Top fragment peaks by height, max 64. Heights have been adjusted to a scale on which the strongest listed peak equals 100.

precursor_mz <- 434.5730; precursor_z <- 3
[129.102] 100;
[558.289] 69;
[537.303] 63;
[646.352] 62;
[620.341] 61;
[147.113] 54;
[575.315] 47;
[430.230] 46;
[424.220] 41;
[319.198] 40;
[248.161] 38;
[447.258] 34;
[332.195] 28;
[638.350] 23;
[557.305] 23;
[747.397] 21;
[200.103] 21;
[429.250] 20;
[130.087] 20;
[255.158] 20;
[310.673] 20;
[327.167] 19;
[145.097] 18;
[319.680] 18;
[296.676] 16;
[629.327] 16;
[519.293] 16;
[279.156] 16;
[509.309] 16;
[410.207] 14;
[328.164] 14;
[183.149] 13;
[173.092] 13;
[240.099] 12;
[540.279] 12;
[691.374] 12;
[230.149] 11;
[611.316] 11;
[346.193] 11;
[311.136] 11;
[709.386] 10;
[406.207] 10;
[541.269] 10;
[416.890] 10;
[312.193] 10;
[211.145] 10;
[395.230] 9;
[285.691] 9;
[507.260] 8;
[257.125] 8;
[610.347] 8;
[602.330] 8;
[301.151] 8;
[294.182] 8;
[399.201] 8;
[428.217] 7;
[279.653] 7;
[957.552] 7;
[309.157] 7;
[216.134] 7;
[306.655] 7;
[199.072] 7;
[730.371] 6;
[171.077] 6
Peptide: ESKPLTAQQATK [almost certain]
Formula: C55H96N16O20 | Calculated monoisotopic mass: 1300.6987 Da | Precursor mass error: -1.2 ppm | Backbone bonds with an ion: 8 of 11 | Observed mass: 1300.697 Da
Assignments:
ion	m/z
y1-H2O	129.102
y1-NH3	130.087
y1	147.113
b3^2	173.092
internal PL-CO	183.149
b2-H2O	199.072
internal AQ	200.103
internal PL	211.145
internal SK	216.134
y2-H2O	230.149
y2	248.161
internal QQ	257.125
y5-H2O^2	279.156
internal PLT-H2O	294.182
internal TAQ	301.151
internal PLT	312.193
y3	319.198
b6-H2O^2	319.680
b3-H2O	327.167
internal AQQ	328.164
internal AQQA	399.201
b4-H2O	424.220
y4-H2O	429.250
y4-NH3	430.230
y4	447.258
b5-H2O	537.303
y5-H2O	557.305
y5-NH3	558.289
y5	575.315
y6-NH3	629.327
b6-H2O	638.350
y6	646.352
b7-H2O	709.386
y7-NH3	730.371
y7	747.397

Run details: Sample conditions: strain: H9c2. The proteins were cleaved with trypsin. Frag. method: HCD.